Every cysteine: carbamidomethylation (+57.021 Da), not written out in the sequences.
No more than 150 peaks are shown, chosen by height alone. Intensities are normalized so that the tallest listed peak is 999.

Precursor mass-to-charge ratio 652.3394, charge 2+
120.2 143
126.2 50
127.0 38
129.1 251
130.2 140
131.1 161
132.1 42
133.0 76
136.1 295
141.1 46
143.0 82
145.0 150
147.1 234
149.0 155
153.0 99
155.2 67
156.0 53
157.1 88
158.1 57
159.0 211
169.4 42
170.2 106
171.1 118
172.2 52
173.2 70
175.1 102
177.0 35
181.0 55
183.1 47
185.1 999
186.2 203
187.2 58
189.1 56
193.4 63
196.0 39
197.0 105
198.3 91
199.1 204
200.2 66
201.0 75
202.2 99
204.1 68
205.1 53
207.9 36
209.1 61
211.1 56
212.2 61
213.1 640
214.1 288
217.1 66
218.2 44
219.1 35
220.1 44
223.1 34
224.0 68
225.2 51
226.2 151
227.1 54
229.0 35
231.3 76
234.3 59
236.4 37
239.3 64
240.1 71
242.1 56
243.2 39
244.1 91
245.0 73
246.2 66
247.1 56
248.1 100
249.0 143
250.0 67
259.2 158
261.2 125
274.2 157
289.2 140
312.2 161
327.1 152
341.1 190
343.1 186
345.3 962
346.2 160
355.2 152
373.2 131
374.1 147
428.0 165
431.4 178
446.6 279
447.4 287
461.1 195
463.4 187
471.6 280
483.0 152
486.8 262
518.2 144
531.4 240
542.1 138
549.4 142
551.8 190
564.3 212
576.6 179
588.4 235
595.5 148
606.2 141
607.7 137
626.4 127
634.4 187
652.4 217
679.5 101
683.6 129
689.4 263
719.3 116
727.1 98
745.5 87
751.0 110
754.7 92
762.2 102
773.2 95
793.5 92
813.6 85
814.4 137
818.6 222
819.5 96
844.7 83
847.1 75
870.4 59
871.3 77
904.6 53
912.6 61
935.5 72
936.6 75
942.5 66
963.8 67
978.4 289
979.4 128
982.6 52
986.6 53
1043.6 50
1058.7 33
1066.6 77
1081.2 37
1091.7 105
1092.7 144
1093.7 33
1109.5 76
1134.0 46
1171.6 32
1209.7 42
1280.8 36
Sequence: IVICETGWPTK
ID confidence: confident, 99%
Elemental formula: C59H94N14O17S | Calculated mass: 1302.6642 Da | Cleavages seen: 9 of 10 | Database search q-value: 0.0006 | Taxon: Fusarium oxysporum | Precursor neutral mass: 1302.664 Da | Order not shown by the fragments: I1-V2
Fragment matches: 129.1 [y1-H2O]; 147.1 [y1]; 159.0 [imm W]; 185.1 [a2]; 213.1 [b2]; 248.1 [y2]; 345.3 [y3]; 531.4 [y4]; 588.4 [y5]; 689.4 [y6]; 818.6 [y7]; 819.5 [y7 isotope]; 978.4 [y8]; 979.4 [y8 isotope]; 1091.7 [y9]

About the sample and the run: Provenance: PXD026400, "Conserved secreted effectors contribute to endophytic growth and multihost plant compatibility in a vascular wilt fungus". Biological source: Fusarium oxysporum f. sp. lycopersici 4287. Experimental condition: strain: 4287; extract: secreted proteins, 3 kDa cutoff concentrate, in-gel trypsin digest. Protein digestion was performed with trypsin. Analysis was carried out on LTQ Orbitrap Elite. The fragment scans are low resolution (about ±0.5 m/z).